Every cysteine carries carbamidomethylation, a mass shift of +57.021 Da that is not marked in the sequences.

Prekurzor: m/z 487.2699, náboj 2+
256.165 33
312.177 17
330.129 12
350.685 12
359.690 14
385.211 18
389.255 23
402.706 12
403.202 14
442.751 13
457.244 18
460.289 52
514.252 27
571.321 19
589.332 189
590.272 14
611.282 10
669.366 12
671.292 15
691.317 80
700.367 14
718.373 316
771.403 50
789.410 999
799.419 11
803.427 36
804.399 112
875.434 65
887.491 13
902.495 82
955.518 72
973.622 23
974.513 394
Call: ALAEEAK(hib)R
Reliability: good
Could also be: nothing close
PTMs: hydroxyisobutyrylation on K7
Monoisotopic mass: 972.5240 Da
Mass error: +1.3 ppm
Cleavages seen: 7 of 7
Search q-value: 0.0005
Organism: Mus musculus
Measured neutral mass: 972.525 Da
Fragment annotation: 256.17 b3+, 330.13 internal-AEE, 350.69 y5-H2O++, 359.69 y5++, 385.21 b4+, 389.26 y2+, 460.29 y3+, 514.25 b5+, 571.32 y4-H2O+, 589.33 y4+, 700.37 y5-H2O+, 718.37 y5+, 771.40 y6-H2O+, 789.41 y6+, 799.42 b7+, 902.50 y7+

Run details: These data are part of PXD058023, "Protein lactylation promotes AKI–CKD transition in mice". Sample: Mus musculus. Sample conditions: material: kidney. The peptides result from digestion with trypsin. Instrument: timsTOF Pro. The software merged each recognised isotope cluster into one peak at charge 1.